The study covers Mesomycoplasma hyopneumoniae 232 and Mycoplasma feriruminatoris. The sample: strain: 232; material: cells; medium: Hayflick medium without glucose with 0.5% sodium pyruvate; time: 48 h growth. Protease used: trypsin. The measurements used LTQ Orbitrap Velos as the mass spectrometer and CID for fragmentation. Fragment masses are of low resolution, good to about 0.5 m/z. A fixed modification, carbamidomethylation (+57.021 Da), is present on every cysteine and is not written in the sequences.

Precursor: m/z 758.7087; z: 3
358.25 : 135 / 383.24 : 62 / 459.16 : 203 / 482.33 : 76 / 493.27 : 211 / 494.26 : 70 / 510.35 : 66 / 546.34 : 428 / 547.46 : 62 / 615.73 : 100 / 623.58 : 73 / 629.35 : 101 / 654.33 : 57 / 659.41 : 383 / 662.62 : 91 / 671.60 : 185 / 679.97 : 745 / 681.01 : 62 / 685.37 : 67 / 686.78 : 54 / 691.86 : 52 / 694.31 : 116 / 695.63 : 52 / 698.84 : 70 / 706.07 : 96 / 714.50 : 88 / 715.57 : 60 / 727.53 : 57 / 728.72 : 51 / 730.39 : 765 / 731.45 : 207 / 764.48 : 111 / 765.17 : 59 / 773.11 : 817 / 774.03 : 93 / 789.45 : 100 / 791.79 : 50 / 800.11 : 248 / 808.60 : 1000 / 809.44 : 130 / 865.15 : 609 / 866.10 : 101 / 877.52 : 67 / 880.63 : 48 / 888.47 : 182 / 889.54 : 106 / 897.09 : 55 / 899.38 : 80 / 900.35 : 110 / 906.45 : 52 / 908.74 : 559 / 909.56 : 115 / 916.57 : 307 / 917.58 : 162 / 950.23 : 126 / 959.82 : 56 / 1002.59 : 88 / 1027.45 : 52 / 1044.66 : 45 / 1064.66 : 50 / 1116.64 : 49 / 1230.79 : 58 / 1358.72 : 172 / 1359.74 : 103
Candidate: WPVVFCVNNNQWAISTPNK (confidence 0.99)
Chemical formula: C104H152N28O28S | Monoisotopic mass: 2273.1052 Da | Precursor mass error: -0.4 ppm | Matched intensity: 73% | Cleavages seen: 15 of 18 | Protein's organism: Mesomycoplasma hyopneumoniae | Residues whose order the peaks leave open: W1-V3, P17-N18
Peak assignments:
| m/z | ion |
|---|---|
| 358.25 | y3 +PNK |
| 546.34 | y5 +ST |
| 659.41 | y6 +I |
| 730.39 | y7 +A |
| 916.57 | y8 +W |
| 694.31 | y12++ |
| 897.09 | y15++ +FCV |
| 383.24 | b3 +WPV |
| 482.33 | b4 +V |
| 629.35 | b5 +F |
| 789.45 | b6 +C |
| 888.47 | b7 +V |
| 1002.59 | b8 +N |
| 1116.64 | b9 +N |
| 615.73 | b10++ +N |
| 1358.72 | b11 +Q |
| 679.97 | b11++ |
| 773.11 | b12++ +W |
| 808.60 | b13++ +A |
| 865.15 | b14++ +I |
| 908.74 | b15++ +S |
| 1064.66 | b18++ +TPN |
| 950.23 | b16-H2O++ |
| 459.16 | y4 or y8++ |
| 547.46 | y5 M+1 |
| 731.45 | y7 M+1 |
| 889.54 | b7 M+1 |
| 917.58 | y8 M+1 |
| 1359.74 | b11 M+1 |